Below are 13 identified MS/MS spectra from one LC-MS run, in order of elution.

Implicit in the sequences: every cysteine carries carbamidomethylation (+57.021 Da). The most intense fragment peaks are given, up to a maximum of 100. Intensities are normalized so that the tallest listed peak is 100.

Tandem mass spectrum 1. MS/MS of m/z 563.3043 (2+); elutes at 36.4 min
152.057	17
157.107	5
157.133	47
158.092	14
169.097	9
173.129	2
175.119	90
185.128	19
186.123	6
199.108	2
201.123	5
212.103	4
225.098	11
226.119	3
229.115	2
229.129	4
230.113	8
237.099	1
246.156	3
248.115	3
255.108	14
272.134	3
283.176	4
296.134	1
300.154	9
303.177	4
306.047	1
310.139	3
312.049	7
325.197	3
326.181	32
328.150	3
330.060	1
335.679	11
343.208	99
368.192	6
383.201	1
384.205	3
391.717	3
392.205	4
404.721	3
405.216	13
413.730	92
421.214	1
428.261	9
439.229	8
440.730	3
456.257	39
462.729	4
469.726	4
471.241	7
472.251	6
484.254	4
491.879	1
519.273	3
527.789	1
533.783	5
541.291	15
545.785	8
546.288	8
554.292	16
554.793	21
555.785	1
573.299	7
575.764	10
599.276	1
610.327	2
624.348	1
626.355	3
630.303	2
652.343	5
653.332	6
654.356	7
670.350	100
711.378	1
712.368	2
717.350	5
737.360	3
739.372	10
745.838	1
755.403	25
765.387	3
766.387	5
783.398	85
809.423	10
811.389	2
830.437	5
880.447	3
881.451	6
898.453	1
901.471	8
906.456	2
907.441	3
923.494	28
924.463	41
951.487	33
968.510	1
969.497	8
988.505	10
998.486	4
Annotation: y1-H2O+ 157.107 | a2+ 157.133 | y1-NH3+ 158.092 | int PA 169.097 | y1+ 175.119 | b2+ 185.128 | int PT 199.108 | y2-NH3+ 229.129 | y2+ 246.156 | int DR 272.134 | b3+ 300.154 | int PTE-H2O 310.139 | y3-H2O+ 325.197 | y3-NH3+ 326.181 | int PTE 328.150 | y6++ 335.679 | y3+ 343.208 | b7-H2O++ 383.201 | b7++ 392.205 | y7-H2O++ 404.721 | y7-NH3++ 405.216 | y7++ 413.730 | a4+ 428.261 | b4-NH3+ 439.229 | b8++ 440.730 | b4+ 456.257 | y8-NH3++ 462.729 | y8++ 471.241 | y4+ 472.251 | int RPTE 484.254 | y9-NH3++ 519.273 | y9++ 527.789 | prec-NH3++ 554.793 | y5+ 573.299 | y6-H2O+ 652.343 | b6+ 654.356 | y6+ 670.350 | a7+ 755.403 | b7-H2O+ 765.387 | b7+ 783.398 | y7-NH3+ 809.423 | b8+ 880.447 | a9+ 923.494 | b9+ 951.487
Best hit: ALDRPTEPAR, near certain, 99%
Modified residues: none | Chemical formula: C47H80N16O16 | Intensity explained: 74%

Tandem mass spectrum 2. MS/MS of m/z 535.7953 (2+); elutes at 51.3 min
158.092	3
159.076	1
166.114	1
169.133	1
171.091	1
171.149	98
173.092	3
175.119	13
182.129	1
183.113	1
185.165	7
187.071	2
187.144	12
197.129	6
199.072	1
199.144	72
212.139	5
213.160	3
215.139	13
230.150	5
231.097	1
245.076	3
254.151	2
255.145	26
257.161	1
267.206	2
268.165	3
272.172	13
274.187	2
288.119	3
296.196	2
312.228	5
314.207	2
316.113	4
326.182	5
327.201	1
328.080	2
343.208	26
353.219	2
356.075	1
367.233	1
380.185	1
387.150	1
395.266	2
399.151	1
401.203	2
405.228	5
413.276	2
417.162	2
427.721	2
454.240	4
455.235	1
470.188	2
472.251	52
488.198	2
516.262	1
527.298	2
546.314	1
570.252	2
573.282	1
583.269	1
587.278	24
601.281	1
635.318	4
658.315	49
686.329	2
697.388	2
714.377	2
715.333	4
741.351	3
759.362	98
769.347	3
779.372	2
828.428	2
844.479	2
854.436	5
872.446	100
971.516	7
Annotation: y1-NH3+ 158.092 | int AD-CO 159.076 | a2+ 171.149 | int TA 173.092 | y1+ 175.119 | int VI-CO 185.165 | int AD 187.071 | int IT-CO 187.144 | int IT-H2O 197.129 | b2+ 199.144 | int VI 213.160 | int IT 215.139 | int DE 245.076 | y2-NH3+ 255.145 | y2+ 272.172 | int TAD 288.119 | int VIT-H2O 296.196 | b3+ 312.228 | int VIT 314.207 | int ADE 316.113 | y3-NH3+ 326.182 | y3+ 343.208 | y7++ 380.185 | int ADEA 387.150 | b4-H2O+ 395.266 | int ITAD 401.203 | b4+ 413.276 | int TADE 417.162 | y8-H2O++ 427.721 | y4-H2O+ 454.240 | y4+ 472.251 | y5-NH3+ 570.252 | y5+ 587.278 | y6+ 658.315 | y7-H2O+ 741.351 | y7+ 759.362 | y8-H2O+ 854.436 | y8+ 872.446 | y9+ 971.516
Best hit: VVITADEAPR, near certain, 99%
Modified residues: none | Chemical formula: C46H79N13O16 | Intensity explained: 90%

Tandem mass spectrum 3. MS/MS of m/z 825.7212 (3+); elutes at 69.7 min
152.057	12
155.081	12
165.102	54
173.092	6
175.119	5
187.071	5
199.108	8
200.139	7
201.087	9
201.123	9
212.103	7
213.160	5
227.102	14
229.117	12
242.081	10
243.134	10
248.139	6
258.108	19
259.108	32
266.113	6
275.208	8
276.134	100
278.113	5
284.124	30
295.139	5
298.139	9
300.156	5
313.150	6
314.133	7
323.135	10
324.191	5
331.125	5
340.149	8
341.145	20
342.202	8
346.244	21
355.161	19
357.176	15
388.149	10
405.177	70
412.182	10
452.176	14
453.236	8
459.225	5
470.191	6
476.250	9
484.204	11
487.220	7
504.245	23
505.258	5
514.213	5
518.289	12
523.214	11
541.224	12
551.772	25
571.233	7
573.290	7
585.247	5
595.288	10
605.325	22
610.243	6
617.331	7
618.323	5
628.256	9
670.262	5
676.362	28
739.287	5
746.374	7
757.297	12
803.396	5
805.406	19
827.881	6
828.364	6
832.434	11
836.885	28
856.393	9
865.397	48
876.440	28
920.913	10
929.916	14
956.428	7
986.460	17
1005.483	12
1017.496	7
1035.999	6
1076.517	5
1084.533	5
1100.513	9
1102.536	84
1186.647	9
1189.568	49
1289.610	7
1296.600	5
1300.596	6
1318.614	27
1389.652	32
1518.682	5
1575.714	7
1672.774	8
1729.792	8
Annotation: int GP 155.081 | int EA-CO 173.092 | int EG 187.071 | int PE-CO 199.108 | int AK 200.139 | int EA 201.087 | int EV-CO 201.123 | int GPG 212.103 | int VL 213.160 | int PE 227.102 | int EV 229.117 | int LE 243.134 | a2+ 248.139 | int QE 258.108 | b2-NH3+ 259.108 | int EGP-H2O 266.113 | y2+ 275.208 | b2+ 276.134 | int EGP 284.124 | int PEA 298.139 | int LEG 300.156 | int ESP 314.133 | int EVL-H2O 324.191 | int ASGD 331.125 | int EGPG 341.145 | int EVL 342.202 | y3+ 346.244 | int PGEA 355.161 | int QEV 357.176 | b3-NH3+ 388.149 | b3+ 405.177 | a4+ 476.250 | int PGEAE 484.204 | b4-NH3+ 487.220 | b4+ 504.245 | y5+ 518.289 | y11++ 551.772 | int PGEAES 571.233 | int PEAEAS 585.247 | y12++ 595.288 | y6+ 605.325 | b5+ 617.331 | y7+ 676.362 | b6+ 746.374 | b7+ 803.396 | y8+ 805.406 | y17-H2O++ 827.881 | y17++ 836.885 | y18-H2O++ 856.393 | y18++ 865.397 | y9+ 876.440 | y19-H2O++ 920.913 | y19++ 929.916 | y20++ 986.460 | y10+ 1005.483 | y21++ 1035.999 | y11-H2O+ 1084.533 | y22++ 1100.513 | y11+ 1102.536 | y12+ 1189.568 | y13-H2O+ 1300.596 | y13+ 1318.614 | y14+ 1389.652 | y15+ 1518.682 | y16+ 1575.714 | y17+ 1672.774 | y18+ 1729.792
Best hit: FQEVLEGPGEAESPEAEASGDAKK, near certain, 99%
Modified residues: none | Chemical formula: C105H163N27O42 | Intensity explained: 79%

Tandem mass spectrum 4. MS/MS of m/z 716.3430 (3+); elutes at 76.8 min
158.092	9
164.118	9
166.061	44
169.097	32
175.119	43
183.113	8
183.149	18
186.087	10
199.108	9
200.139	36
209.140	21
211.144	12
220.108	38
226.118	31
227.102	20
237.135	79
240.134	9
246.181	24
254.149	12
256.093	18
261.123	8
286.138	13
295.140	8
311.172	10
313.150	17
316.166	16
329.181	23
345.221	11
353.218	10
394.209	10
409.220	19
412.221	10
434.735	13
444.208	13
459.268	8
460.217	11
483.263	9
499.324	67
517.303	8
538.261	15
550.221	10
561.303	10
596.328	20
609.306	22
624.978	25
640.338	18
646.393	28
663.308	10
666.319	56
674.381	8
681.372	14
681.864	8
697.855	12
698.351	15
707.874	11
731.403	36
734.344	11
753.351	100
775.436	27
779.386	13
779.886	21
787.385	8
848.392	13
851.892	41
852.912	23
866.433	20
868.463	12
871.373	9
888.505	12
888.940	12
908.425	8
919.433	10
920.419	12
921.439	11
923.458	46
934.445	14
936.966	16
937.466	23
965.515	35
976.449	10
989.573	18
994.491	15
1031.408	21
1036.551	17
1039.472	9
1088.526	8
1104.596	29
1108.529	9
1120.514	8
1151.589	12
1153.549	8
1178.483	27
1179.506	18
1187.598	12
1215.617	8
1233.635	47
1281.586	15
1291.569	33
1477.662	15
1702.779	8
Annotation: y1-NH3+ 158.092 | y1+ 175.119 | y4-NH3++ 261.123 | int AGLS 329.181 | y3+ 409.220 | y4+ 538.261 | int PEGHE 550.221 | y5+ 609.306 | int PEGHEL 663.308 | y6+ 666.319 | y7+ 753.351 | y15++ 779.886 | y8+ 866.433 | y18++ 921.439 | y9+ 923.458 | y10+ 994.491 | b10+ 1039.472 | y11+ 1108.529 | b13+ 1281.586
Best hit: AAYPEGHELANAGLSGAEAYR, near certain, 99%
Modified residues: none | Chemical formula: C93H139N27O32 | Intensity explained: 24%

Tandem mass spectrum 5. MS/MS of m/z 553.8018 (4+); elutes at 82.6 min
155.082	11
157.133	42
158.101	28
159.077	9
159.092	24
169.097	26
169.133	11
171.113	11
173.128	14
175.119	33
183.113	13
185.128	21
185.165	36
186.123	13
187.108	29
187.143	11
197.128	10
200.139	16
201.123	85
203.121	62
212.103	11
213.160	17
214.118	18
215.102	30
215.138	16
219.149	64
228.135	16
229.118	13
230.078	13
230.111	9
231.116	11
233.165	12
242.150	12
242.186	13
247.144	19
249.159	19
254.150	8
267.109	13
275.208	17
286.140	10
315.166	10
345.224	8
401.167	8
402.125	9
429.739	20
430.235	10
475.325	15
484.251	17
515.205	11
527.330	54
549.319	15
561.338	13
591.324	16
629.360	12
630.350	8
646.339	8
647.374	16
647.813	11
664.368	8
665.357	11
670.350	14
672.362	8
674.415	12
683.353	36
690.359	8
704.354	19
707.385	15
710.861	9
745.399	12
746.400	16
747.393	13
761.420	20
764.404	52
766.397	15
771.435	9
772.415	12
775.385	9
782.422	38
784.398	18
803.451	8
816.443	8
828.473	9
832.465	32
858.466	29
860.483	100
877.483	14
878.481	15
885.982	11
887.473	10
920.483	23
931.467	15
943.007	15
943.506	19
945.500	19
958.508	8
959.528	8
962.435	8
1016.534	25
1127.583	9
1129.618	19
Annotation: a2+ 187.108 | b2+ 215.102 | y2+ 275.208 | y8++ 429.739 | y4+ 475.325 | y12++ 629.360 | y6-NH3+ 630.350 | y6+ 647.374 | y7+ 761.420 | y16++ 828.473 | y8+ 858.466 | y17-NH3++ 877.483 | y17++ 885.982 | y18++ 943.007 | y18++ 13C 943.506 | y9+ 945.500 | y10+ 1016.534 | y11+ 1129.618
Best hit: VDINDDGIIKIASPNGDSIKK, near certain, 99%
Modified residues: none | Chemical formula: C95H162N26O34 | Intensity explained: 18%
Likely interfering peptide: MVGGVTPGKGGM[Oxidation]EHLGLPVFNSVHEAK, 5+, precursor 553.68. Ions: b2+ 231.116 | y4+ 484.251 | y6+ 670.350 | y7+ 784.398 | y8+ 931.467 | y10+ 1127.583

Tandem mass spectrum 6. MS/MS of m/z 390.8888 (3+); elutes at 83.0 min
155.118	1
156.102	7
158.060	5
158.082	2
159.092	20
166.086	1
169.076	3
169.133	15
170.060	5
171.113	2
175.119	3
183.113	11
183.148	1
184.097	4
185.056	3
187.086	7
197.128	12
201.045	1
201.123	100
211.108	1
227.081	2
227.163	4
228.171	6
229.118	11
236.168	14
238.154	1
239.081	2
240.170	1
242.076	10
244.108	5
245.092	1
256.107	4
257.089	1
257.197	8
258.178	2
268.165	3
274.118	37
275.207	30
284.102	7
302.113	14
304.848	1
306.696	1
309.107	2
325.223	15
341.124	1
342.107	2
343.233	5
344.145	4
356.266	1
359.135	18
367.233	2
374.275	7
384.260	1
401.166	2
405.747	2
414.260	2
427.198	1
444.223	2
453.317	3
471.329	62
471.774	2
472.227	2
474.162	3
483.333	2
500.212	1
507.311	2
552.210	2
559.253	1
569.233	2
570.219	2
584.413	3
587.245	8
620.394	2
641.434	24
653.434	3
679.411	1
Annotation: Imm-W 159.092 | int PV-CO 169.133 | int GI 171.113 | int PV 197.128 | a2+ 201.123 | b2-H2O+ 211.108 | int VK 228.171 | b2+ 229.118 | y4++ 236.168 | int WG 244.108 | y2-H2O+ 257.197 | y2-NH3+ 258.178 | int GIP 268.165 | int DW-CO 274.118 | y2+ 275.207 | int DW 302.113 | int PVK 325.223 | b3+ 344.145 | y3-H2O+ 356.266 | int DWG 359.135 | int GIPV 367.233 | y3+ 374.275 | y7-NH3++ 405.747 | y7++ 414.260 | y4-H2O+ 453.317 | y4+ 471.329 | y8++ 471.774 | a5+ 559.253 | b5-H2O+ 569.233 | y5+ 584.413 | b5+ 587.245 | y6+ 641.434
Best hit: DLDWGIPVKK, near certain, 99%
Modified residues: none | Chemical formula: C55H87N13O15 | Intensity explained: 78%

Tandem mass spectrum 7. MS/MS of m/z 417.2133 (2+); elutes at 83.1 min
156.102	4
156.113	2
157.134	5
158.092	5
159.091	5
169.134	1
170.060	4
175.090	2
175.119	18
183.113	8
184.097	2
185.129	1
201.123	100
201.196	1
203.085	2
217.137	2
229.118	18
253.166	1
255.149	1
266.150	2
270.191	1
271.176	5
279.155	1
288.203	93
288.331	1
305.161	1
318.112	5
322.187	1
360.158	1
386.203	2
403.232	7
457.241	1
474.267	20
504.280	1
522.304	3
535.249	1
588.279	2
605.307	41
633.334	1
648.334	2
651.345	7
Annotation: y1-NH3+ 158.092 | int MA-CO 175.090 | y1+ 175.119 | a2+ 201.123 | int MA 203.085 | b2+ 229.118 | y2-H2O+ 270.191 | y2-NH3+ 271.176 | y2+ 288.203 | int MAD 318.112 | b3+ 360.158 | y3-NH3+ 386.203 | y3+ 403.232 | y4-NH3+ 457.241 | y4+ 474.267 | y5-NH3+ 588.279 | y5+ 605.307
Best hit: DLMADLR, near certain, 99%
Modified residues: none | Chemical formula: C34H60N10O12S | Intensity explained: 84%

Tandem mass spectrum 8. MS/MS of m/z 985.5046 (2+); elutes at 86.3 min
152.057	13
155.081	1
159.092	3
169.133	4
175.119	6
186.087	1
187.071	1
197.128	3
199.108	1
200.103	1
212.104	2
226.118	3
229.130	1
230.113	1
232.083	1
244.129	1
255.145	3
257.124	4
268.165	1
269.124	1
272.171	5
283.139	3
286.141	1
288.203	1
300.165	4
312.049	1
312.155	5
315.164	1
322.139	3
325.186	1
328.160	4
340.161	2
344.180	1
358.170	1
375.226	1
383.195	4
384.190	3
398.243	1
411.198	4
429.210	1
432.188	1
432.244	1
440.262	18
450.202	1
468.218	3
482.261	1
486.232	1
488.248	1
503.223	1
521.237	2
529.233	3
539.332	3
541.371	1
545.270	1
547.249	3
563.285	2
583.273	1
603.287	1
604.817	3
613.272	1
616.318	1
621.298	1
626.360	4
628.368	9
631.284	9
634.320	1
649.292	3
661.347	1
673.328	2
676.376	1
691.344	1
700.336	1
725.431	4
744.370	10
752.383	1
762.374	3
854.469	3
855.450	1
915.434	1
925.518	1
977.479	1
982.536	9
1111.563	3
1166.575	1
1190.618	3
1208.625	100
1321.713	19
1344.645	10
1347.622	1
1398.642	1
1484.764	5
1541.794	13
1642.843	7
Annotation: int VP-CO 169.133 | y1+ 175.119 | int EG 187.071 | int VP 197.128 | b3+ 200.103 | int GAT-H2O 212.104 | a4+ 229.130 | int GAT 230.113 | y2-NH3+ 255.145 | b4+ 257.124 | int VPA 268.165 | y2+ 272.171 | a5+ 300.165 | int TGY 322.139 | b5+ 328.160 | b6-H2O+ 411.198 | b6+ 429.210 | y4+ 440.262 | b7-H2O+ 468.218 | b7+ 486.232 | y5+ 539.332 | int PEGAEV 583.273 | y12++ 604.817 | a8+ 621.298 | y6+ 626.360 | b8-H2O+ 631.284 | b8+ 649.292 | y13++ 661.347 | y7+ 725.431 | b9-H2O+ 744.370 | b9+ 762.374 | y8+ 854.469 | y9+ 925.518 | y10+ 982.536 | y11+ 1111.563 | y12-H2O+ 1190.618 | y12+ 1208.625 | y13+ 1321.713 | b15+ 1344.645 | y14+ 1484.764 | y15+ 1541.794 | y16+ 1642.843
Best hit: GAAGATGYLPEGAEVSVPAPR, near certain, 99%
Modified residues: none | Chemical formula: C86H136N24O29 | Intensity explained: 74%

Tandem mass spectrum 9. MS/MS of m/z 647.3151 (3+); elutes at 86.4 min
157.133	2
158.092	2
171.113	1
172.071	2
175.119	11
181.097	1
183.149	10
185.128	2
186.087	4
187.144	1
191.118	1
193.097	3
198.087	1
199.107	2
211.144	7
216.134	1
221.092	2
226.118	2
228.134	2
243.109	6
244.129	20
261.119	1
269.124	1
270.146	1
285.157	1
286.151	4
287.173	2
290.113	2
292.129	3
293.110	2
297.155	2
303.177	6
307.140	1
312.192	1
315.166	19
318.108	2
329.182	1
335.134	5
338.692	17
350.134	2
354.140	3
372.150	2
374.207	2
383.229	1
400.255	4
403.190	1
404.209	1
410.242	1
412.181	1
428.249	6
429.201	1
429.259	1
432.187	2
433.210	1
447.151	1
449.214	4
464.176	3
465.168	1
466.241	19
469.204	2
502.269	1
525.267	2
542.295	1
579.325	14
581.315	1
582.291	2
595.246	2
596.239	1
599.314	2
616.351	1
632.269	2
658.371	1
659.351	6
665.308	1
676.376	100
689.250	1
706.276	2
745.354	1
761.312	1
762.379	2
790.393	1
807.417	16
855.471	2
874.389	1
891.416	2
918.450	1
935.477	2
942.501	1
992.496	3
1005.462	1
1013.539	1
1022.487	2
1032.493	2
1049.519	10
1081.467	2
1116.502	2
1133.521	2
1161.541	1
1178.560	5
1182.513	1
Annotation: int AI-CO 157.133 | y1-NH3+ 158.092 | int VA 171.113 | int NG 172.071 | y1+ 175.119 | int PL-CO 183.149 | int AI 185.128 | int GQ 186.087 | int GY-CO 193.097 | int PL 211.144 | a3+ 216.134 | int GY 221.092 | b3-H2O+ 226.118 | int IN 228.134 | int GGQ 243.109 | b3+ 244.129 | int ING 285.157 | y2-NH3+ 286.151 | a4+ 287.173 | int YQ 292.129 | b4-H2O+ 297.155 | y2+ 303.177 | b4+ 315.166 | int NGY 335.134 | y5++ 338.692 | int GYE 350.134 | int EGGQ 372.150 | int PLY 374.207 | a5+ 400.255 | y6++ 404.209 | b5-H2O+ 410.242 | b5+ 428.249 | y3-NH3+ 449.214 | int NGYE 464.176 | y3+ 466.241 | int PLYQ 502.269 | y9++ 525.267 | b6+ 542.295 | y4+ 579.325 | b7-NH3+ 582.291 | b7+ 599.314 | y5-NH3+ 659.351 | y5+ 676.376 | b8-NH3+ 745.354 | b8+ 762.379 | y6-NH3+ 790.393 | y6+ 807.417 | b9-NH3+ 874.389 | b9+ 891.416 | y7-NH3+ 918.450 | y7+ 935.477 | y8+ 992.496 | b11+ 1005.462 | y9-NH3+ 1032.493 | y9+ 1049.519 | b12-NH3+ 1116.502 | b12+ 1133.521 | y10-NH3+ 1161.541 | y10+ 1178.560
Best hit: SGVAINGYEGGQMPLYQR, near certain, 99%
Modified residues: none | Chemical formula: C84H130N24O27S | Intensity explained: 86%

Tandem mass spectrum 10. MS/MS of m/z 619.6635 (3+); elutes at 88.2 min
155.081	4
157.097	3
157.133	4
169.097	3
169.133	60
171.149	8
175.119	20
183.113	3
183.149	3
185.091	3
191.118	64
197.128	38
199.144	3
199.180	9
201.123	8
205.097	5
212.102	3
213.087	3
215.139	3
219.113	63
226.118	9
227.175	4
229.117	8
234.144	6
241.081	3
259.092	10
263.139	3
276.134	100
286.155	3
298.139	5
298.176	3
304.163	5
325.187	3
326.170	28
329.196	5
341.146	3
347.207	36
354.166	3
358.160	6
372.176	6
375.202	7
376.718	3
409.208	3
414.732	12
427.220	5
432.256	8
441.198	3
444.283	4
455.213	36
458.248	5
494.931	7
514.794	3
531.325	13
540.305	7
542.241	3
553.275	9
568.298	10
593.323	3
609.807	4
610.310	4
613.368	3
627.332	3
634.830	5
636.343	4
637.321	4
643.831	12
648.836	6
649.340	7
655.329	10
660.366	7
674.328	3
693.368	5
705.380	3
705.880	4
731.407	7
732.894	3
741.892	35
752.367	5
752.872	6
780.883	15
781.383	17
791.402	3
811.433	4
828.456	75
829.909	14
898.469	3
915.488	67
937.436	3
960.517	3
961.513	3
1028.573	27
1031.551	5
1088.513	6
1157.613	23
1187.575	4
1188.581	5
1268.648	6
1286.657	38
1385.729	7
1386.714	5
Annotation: int GV 157.097 | int PA 169.097 | int VP-CO 169.133 | y1+ 175.119 | int LS-H2O 183.113 | int SP 185.091 | a2+ 191.118 | int VP 197.128 | int LS 201.123 | int FG 205.097 | b2+ 219.113 | int VE 229.117 | int EE-H2O 241.081 | int EE 259.092 | b3+ 276.134 | int PAE 298.139 | int LSP 298.176 | y2+ 304.163 | int PVE 326.170 | a4+ 347.207 | int EEL-H2O 354.166 | int VEE 358.160 | int EEL 372.176 | b4+ 375.202 | y7++ 414.732 | int ELSP 427.220 | y3+ 432.256 | int PVEE 455.213 | y8++ 458.248 | y9++ 514.794 | y4+ 531.325 | int PVEEL 568.298 | y11-H2O++ 634.830 | y11++ 643.831 | int PVEELS 655.329 | y5+ 660.366 | y12++ 693.368 | y6+ 731.407 | y13-H2O++ 732.894 | y13++ 741.892 | y7-NH3+ 811.433 | y7+ 828.456 | y8-NH3+ 898.469 | y8+ 915.488 | y9+ 1028.573 | y10+ 1157.613 | y11-H2O+ 1268.648 | y11+ 1286.657 | y12+ 1385.729
Best hit: AFGVPVEELSPAEVKER, near certain, 99%
Modified residues: none | Chemical formula: C83H133N21O27 | Intensity explained: 78%

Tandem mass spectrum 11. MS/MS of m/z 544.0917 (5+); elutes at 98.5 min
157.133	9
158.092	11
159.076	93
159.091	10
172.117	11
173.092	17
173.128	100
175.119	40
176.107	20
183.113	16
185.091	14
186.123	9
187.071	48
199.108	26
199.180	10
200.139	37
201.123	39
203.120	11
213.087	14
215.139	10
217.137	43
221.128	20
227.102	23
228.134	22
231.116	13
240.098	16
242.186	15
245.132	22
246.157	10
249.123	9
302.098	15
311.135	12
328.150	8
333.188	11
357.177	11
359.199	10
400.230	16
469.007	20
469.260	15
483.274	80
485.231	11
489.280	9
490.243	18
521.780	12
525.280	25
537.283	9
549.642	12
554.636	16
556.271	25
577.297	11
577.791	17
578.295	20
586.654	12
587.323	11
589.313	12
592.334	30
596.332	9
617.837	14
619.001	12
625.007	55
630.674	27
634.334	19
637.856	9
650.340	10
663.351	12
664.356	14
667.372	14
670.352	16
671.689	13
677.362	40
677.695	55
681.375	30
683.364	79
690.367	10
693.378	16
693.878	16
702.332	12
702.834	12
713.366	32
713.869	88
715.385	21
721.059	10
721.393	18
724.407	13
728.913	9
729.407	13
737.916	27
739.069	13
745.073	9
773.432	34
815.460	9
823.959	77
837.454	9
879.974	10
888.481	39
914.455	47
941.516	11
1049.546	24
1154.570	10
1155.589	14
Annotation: y1-NH3+ 158.092 | y1+ 175.119 | a2+ 200.139 | b2+ 228.134 | b3+ 357.177 | y4+ 400.230 | y13+++ 483.274 | b4+ 485.231 | y15+++ 554.636 | b5+ 556.271 | y16+++ 592.334 | y17+++ 630.674 | y18+++ 664.356 | y19+++ 683.364 | y20+++ 721.059 | y20+++ 13C 721.393 | y13++ 724.407 | y9+ 941.516
Best hit: NLEQALGTDLVDHGRRPMVLTPAGR, near certain, 99%
Modified residues: none | Chemical formula: C115H194N38O36S | Intensity explained: 21%

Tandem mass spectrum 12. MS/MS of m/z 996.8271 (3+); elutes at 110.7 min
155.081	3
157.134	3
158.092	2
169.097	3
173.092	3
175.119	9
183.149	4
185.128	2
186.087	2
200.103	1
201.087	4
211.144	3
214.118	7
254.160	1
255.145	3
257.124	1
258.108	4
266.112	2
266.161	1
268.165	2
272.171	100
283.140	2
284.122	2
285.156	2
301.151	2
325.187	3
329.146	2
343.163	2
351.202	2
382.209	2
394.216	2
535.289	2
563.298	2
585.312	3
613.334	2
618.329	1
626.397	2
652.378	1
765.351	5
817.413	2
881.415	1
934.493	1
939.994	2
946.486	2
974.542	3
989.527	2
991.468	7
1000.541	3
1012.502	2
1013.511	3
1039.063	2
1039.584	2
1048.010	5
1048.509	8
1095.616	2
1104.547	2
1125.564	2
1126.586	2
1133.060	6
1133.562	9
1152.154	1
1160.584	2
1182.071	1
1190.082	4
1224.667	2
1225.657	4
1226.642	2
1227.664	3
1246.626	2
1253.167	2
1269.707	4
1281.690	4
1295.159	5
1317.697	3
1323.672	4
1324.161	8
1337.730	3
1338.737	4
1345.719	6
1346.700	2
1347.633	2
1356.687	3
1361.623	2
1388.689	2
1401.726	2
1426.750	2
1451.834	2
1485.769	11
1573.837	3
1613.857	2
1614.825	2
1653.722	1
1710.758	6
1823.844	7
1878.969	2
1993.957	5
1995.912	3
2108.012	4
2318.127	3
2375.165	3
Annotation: int GP 155.081 | y1-NH3+ 158.092 | y1+ 175.119 | int PL-CO 183.149 | int AE 201.087 | int PL 211.144 | b3+ 214.118 | y2-H2O+ 254.160 | y2-NH3+ 255.145 | int AEG 258.108 | int EGP-H2O 266.112 | int GPL 268.165 | y2+ 272.171 | int EGP 284.122 | int LNG 285.156 | int PLN 325.187 | int AAEG 329.146 | b4+ 343.163 | int GPLN 382.209 | y6+ 765.351 | y15++ 881.415 | b11-H2O+ 989.527 | y17++ 991.468 | y18++ 1048.010 | y18++ 13C 1048.509 | y19++ 1104.547 | y20++ 1133.060 | y20++ 13C 1133.562 | y21++ 1190.082 | y22++ 1246.626 | y23++ 1295.159 | y24++ 1323.672 | y12+ 1347.633 | b14+ 1356.687
Best hit: AAAEGPLNGILGYEERPLVSADYTNDPR, near certain, 99%
Modified residues: none | Chemical formula: C130H202N36O45 | Intensity explained: 56%
Likely interfering peptide: TAQGAGSDLIVVGAHKPDLADYLLGPNAAR, 3+, precursor 997.53. Ions: b2+ 173.092 | b3+ 301.151 | y6+ 585.312 | y9+ 974.542 | y14+ 1485.769 | y15+ 1613.857 | y18+ 1878.969

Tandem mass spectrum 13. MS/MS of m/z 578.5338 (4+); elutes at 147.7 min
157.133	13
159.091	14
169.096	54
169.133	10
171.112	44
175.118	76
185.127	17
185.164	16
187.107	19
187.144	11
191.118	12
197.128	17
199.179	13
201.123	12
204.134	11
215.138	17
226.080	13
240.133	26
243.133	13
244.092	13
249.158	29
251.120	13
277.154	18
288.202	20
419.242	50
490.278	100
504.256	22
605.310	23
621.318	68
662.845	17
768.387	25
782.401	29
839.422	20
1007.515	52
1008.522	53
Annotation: int AP 169.096 | int VA 171.112 | y1+ 175.118 | int LE-CO 215.138 | int EN-H2O 226.080 | int APA 240.133 | int LE 243.133 | int EN 244.092 | a2+ 249.158 | b2+ 277.154 | y2+ 288.202 | y3+ 419.242 | y4+ 490.278 | y9++ 504.256 | y5+ 621.318 | y6+ 768.387 | y7+ 839.422 | y9+ 1007.515 | y9+ 13C 1008.522
Best hit: YLEDVAEGLENAPAAFMAMLR, very likely, 90%
Modified residues: none | Chemical formula: C102H159N25O32S2 | Intensity explained: 74%

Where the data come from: Organisms in this study: Alteromonas macleodii and Ruegeria pomeroyi DSS-3. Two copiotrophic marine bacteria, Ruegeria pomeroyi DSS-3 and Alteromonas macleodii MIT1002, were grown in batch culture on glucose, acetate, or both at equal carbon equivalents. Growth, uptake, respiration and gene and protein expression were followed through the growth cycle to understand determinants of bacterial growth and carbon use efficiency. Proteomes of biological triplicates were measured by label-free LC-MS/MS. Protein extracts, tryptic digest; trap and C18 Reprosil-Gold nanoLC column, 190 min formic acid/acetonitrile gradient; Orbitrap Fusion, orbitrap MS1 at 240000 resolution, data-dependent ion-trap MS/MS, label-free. Recorded for this sample: strain: DSS-3; material: cells; medium: glucose + acetate. Protein digestion was performed with trypsin. Instrument | Orbitrap Fusion.